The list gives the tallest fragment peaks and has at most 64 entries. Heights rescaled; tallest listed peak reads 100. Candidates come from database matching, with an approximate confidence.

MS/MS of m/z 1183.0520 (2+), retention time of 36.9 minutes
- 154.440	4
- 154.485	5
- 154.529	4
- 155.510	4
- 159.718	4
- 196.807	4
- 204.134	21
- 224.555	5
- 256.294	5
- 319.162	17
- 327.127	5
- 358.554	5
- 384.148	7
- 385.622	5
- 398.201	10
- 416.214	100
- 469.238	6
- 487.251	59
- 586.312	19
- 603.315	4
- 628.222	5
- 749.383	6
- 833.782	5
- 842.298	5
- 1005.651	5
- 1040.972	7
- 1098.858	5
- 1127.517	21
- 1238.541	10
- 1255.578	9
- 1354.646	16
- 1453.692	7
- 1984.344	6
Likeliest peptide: NLGPNDDGEVVQGSFSYVAPDGK (90%)
Modifications: none; Monoisotopic mass: 2364.0870 Da; Share of listed intensity explained: 79%; Bonds covered: 10 of 22; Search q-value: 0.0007; Protein: Uncharacterized protein (ANN_00970, A0ABQ8TUQ5); Species: Periplaneta americana; Precursor neutral mass: 2364.089 Da; Order not fixed by the main ion series: N1-G3, P4-V10, G13-S16, G22-K23
Explained peaks: 204.134 [y2], 319.162 [y3], 416.214 [y4], 487.251 [y5], 586.312 [y6], 749.383 [y7], 1127.517 [y11], 1255.578 [y12], 1354.646 [y13], 1040.972 [y20 2+], 1238.541 [b12], 398.201 [y4-H2O], 469.238 [y5-H2O], 327.127 [int. PND], 384.148 [int. GPND], 628.222 [int. PNDDGE]

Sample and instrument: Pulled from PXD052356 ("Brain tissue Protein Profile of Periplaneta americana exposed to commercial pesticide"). Taxon: Periplaneta americana. Sample conditions: material: brain tissue; treatment: commercial pesticide (Laxman Rekha). Digestion was done with trypsin. Precursors were fragmented using HCD; instrument: Q Exactive.